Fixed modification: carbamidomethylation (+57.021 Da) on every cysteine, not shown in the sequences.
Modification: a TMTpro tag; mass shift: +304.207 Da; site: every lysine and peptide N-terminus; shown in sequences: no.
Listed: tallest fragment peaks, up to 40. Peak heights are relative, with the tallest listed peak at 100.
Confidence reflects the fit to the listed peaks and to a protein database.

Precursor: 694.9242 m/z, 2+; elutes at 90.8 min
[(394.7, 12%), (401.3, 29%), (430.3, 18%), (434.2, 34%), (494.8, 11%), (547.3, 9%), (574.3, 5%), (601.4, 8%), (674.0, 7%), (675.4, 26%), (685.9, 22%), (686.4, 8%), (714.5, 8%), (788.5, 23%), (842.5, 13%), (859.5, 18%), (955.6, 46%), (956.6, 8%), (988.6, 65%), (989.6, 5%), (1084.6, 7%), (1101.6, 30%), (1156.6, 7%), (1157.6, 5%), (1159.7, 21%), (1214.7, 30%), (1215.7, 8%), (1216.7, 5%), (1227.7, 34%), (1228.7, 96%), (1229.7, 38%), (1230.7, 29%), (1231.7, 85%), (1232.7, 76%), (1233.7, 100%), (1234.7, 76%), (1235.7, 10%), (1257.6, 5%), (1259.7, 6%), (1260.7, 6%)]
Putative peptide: ELQIAELLR (prob. 0.99)
Modified residues: only the fixed ones | Monoisotopic mass: 1387.8360 Da | Measured neutral mass: 1387.834 Da
Peak identities:
y3	401.3
y5	601.4
y6	714.5
y7	842.5
y8	955.6
b1	434.2
b2	547.3
b3	675.4
b4	788.5
b5	859.5
b6	988.6
b7	1101.6
b8	1214.7
b7-17	1084.6
precursor-18(2+)	685.9
y8 isotope	956.6
b6 isotope	989.6
b8 isotope	1215.7

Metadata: The sample was prepared from Streptomyces formicae. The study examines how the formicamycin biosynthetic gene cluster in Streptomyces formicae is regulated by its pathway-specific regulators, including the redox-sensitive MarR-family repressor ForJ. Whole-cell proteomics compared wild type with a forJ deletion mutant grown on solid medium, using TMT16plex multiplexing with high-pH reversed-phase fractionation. Sample details: material: whole-cell biomass; medium: SFM agar; time: 5 days growth. Protease: trypsin. The fragmentation method was CID, and the measurements were made on Orbitrap Eclipse. Expect fragment mass errors of up to 0.5 m/z.